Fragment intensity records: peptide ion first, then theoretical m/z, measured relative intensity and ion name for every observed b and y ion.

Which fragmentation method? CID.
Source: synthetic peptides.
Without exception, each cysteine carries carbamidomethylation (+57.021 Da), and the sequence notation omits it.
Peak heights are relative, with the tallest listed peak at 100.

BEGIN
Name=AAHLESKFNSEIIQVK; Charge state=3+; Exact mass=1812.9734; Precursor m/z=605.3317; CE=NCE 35
MZ           rel_int      Annotation
246.181      5            y2
280.140      20           b3
365.229      5            y6^2
374.240      8            y3
393.224      10           b4
442.735      5            b8^2
487.324      15           y4
499.756      5            b9^2
522.267      15           b5
539.301      5            y9^2
543.272      5            b10^2
600.408      5            y5
646.864      18           y11^2
664.336      15           b12^2
711.385      47           y12^2
720.878      8            b13^2
729.451      15           y6
737.394      8            b7
767.927      100          y13^2
784.907      5            b14^2
816.483      20           y7
834.441      10           b15^2
836.457      12           y14^2
930.525      12           y8
998.505      3            b9
1077.594     8            y9
END

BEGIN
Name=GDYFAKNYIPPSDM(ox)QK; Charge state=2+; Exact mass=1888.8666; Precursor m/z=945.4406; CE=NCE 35
MZ           rel_int      Annotation
422.207      4            y3
554.225      4            b5
624.266      1            y5
668.832      2            y11^2
682.320      2            b6
704.350      2            y12^2
721.319      3            y6
777.885      3            y13^2
796.362      4            b7
818.371      100          y7
859.416      18           y14^2
931.455      6            y8
959.426      4            b8
1072.510     57           b9
1094.519     3            y9
1169.563     1            b10
1208.562     8            y10
1336.657     1            y11
1468.674     4            b13
END

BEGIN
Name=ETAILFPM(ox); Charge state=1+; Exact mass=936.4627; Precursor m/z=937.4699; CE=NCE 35
MZ           rel_int      Annotation
263.106      7            y2
410.174      23           y3
415.219      2            b4
523.258      10           y4
528.303      12           b5
636.343      2            y5
675.371      100          b6
707.380      2            y6
772.424      3            b7
END

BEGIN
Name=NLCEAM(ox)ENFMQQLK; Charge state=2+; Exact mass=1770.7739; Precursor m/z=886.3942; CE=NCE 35
MZ           rel_int      Annotation
260.197      3            y2
388.165      24           b3
454.737      1            y7^2
516.314      27           y4
517.208      9            b4
519.258      2            y8^2
588.245      15           b5
592.776      1            y9^2
628.294      4            y10^2
647.354      37           y5
735.280      13           b6
772.831      100          y12^2
794.423      23           y6
829.373      21           y13^2
864.323      47           b7
908.466      40           y7
978.366      10           b8
1037.508     40           y8
1125.434     15           b9
1184.544     40           y9
1255.581     44           y10
1256.474     29           b10
1384.533     41           b11
1512.592     12           b12
1544.654     9            y12
1625.676     15           b13
END

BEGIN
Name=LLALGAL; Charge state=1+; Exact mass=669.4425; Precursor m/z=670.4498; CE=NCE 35
MZ           rel_int      Annotation
203.139      1            y2
227.175      1            b2
298.213      10           b3
373.245      9            y4
411.297      7            b4
444.282      13           y5
468.318      15           b5
539.355      100          b6
557.366      7            y6
END

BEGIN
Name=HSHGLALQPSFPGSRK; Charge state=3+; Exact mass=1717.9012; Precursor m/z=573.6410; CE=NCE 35
MZ           rel_int      Annotation
225.098      11           b2
266.635      3            b5^2
272.664      7            y5^2
302.154      11           b6^2
346.198      4            y6^2
358.696      35           b7^2
362.157      3            b3
389.714      3            y7^2
419.179      3            b4
422.725      85           b8^2
438.240      82           y8^2
447.267      3            y4
471.251      4            b9^2
502.270      71           y9^2
514.767      7            b10^2
532.263      11           b5
544.320      58           y5
558.812      28           y10^2
588.301      7            b11^2
594.330      4            y11^2
603.300      19           b6
636.828      3            b12^2
650.872      3            y12^2
665.339      1            b13^2
679.383      26           y13^2
691.389      12           y6
708.855      3            b14^2
716.384      50           b7
747.912      76           y14^2
778.421      8            y7
786.905      7            b15^2
791.428      15           y15^2
844.442      43           b8
875.473      100          y8
1003.532     3            y9
1175.596     4            b11
END

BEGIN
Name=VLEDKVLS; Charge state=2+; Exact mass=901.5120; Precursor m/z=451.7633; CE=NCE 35
MZ           rel_int      Annotation
213.160      36           b2
219.134      5            y2
342.202      7            b3
345.687      2            y6^2
399.242      17           b7^2
402.229      7            y7^2
446.297      1            y4
561.324      13           y5
585.324      3            b5
684.393      11           b6
690.367      100          y6
797.477      28           b7
803.451      5            y7
END